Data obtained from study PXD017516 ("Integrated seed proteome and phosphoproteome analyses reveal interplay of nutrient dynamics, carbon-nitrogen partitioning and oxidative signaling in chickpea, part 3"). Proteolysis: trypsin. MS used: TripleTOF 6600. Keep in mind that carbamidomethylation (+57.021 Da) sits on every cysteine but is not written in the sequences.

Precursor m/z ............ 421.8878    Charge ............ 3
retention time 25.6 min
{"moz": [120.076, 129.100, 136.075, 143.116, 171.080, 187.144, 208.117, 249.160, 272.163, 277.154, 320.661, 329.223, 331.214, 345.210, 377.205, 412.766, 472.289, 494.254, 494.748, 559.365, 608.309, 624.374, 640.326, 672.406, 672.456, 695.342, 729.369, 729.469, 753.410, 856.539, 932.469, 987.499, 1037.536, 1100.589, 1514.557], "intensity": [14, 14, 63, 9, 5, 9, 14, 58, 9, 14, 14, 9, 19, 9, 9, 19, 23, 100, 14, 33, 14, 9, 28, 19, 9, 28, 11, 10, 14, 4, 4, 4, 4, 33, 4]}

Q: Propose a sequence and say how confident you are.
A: YISFIHGDGVR
Confidence: firm

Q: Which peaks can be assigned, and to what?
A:
y_9^2+	494.254
imm Y	136.075
a_2	249.160
y_10	1100.589
y_6	640.326
y_3	331.214
b_2	277.154
y_6^2+	320.661
y_7	753.410
y_7^2+	377.205
y_9	987.499

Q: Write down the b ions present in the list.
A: b2.

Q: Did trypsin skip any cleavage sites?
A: No missed cleavages.

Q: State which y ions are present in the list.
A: y3, y6, y7, y9 and y10.